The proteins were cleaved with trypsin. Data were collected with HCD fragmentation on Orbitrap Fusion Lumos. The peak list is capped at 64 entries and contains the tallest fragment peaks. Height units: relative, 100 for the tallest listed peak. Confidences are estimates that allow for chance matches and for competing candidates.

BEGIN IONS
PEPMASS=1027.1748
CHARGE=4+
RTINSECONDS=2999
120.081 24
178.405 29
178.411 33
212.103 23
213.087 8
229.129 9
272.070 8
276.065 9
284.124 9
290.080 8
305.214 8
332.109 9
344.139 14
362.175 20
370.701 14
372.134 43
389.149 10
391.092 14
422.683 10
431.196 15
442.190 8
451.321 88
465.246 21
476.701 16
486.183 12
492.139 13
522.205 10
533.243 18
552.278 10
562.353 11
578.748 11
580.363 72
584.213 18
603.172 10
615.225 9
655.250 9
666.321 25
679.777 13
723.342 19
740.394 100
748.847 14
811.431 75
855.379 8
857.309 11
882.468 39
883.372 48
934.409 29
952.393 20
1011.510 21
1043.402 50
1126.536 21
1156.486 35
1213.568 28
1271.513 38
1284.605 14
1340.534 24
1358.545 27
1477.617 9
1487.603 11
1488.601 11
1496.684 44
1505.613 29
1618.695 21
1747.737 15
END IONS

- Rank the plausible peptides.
  (tmtpro)-C(cam)SNGC(cam)C(cam)IDSFLEC(cam)DDTPNC(cam)PDASDEAAC(cam)EK(tmtpro) 99%

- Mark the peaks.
  Imm-F (120.08), internal PN (212.10), internal PD (213.09), internal EC(cam)-H2O (272.07), internal C(cam)D (276.07), internal PDA (284.12), internal EC(cam) (290.08), cleaved tag (305.21), internal DDT (332.11), y3++ (370.70), internal PNC(cam) (372.13), internal C(cam)ID (389.15), internal C(cam)DD (391.09), y1 (451.32), b1 (465.25), internal PDASD (486.18), internal C(cam)DDT (492.14), b2 (552.28), y2-H2O (562.35), y2 (580.36), internal PNC(cam)PD (584.21), internal PDASDE (615.23), internal PNC(cam)PDA (655.25), b3 (666.32), b4 (723.34), y3 (740.39), y11++ (748.85), y4 (811.43), a5 (855.38), y5 (882.47), b5 (883.37), y14++ (934.41), y6 (1011.51), b6 (1043.40), y7 (1126.54), b7 (1156.49), y8 (1213.57), b8 (1271.51), y9 (1284.61), b9-H2O (1340.53), b9 (1358.55), a10 (1477.62), b10-H2O (1487.60), b10-NH3 (1488.60), y11 (1496.68), b10 (1505.61), b11 (1618.70), b12 (1747.74)

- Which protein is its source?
  Kunitz-type protease inhibitor 1 (SPINT1, O43278), residues 342 to 371.

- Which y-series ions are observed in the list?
  y1, y2, y3, y4, y5, y6, y7, y8, y9, y11 and y14.

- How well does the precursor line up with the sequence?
  The theoretical value, m/z 1027.1750, yields a relative error of -0.1 ppm.